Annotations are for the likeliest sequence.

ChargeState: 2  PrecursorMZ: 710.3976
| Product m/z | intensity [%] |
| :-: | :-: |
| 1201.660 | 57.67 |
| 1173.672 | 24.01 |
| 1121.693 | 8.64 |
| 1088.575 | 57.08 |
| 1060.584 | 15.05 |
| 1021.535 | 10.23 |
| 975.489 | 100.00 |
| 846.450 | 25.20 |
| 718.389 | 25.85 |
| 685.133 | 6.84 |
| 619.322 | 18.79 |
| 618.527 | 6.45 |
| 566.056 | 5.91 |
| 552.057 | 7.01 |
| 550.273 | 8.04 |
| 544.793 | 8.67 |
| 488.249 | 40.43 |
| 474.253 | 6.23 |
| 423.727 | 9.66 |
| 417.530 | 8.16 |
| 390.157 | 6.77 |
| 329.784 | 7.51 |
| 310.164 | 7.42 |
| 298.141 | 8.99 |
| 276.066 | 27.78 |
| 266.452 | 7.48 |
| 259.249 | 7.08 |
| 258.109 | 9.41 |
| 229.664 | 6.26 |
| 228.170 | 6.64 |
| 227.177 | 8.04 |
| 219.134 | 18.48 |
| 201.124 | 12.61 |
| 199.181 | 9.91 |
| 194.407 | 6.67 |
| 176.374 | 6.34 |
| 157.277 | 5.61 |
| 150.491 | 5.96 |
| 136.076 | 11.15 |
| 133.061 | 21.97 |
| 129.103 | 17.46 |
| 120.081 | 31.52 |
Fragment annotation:
immonium F 120.08
internal-LL-CO 199.18
y2-H2O 201.12
y2 219.13
internal-LL 227.18
internal-QE 258.11
b7^2+ 423.73
b8^2+ 488.25
b9^2+ 544.79
b5 619.32
b6 718.39
b7 846.45
b8 975.49
a9 1060.58
b9 1088.58
a10 1173.67
b10 1201.66
Proposed peptides:
* DRSLFVQELLLS 99%
Elemental formula: C64H106N16O20
Calculated monoisotopic mass: 1418.7769 Da
Error: +2.6 ppm
Explained intensity: 67%
Measured neutral mass: 1418.781 Da

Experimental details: Cleaved with Asp-N. Peptides were fragmented with HCD and the spectra were recorded on Orbitrap Exploris 480.